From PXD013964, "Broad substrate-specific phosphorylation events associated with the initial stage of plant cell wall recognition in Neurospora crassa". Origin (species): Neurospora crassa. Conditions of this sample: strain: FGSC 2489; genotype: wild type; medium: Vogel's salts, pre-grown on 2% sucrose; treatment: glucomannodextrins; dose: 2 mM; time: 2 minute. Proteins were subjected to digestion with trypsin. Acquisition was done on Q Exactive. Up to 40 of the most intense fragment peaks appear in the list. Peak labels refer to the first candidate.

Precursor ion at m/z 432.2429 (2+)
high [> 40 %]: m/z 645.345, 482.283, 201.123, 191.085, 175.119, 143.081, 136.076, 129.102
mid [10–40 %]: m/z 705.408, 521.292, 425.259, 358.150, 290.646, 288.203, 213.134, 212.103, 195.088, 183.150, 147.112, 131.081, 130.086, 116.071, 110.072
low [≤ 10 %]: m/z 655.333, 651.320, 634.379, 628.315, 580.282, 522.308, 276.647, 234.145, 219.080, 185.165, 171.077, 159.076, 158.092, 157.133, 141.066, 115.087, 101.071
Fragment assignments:
y1-H2O 129.102
y1-NH3 130.086
a2 131.081
b2-H2O 141.066
y1 147.112
b2 159.076
b3-H2O 212.103
y5 521.292
y6 634.379
y7 705.408
Match: ASALSSTVK (confidence 0.90)
Modifications: none
Calculated monoisotopic mass: 862.4760 Da
Mass error: -5.5 ppm
Matched intensity: 19%
Bond coverage: 4 of 8
Protein match: DNA sliding clamp PCNA (pcn, Q7SF71)
Residues: 218-226
Measured neutral mass: 862.471 Da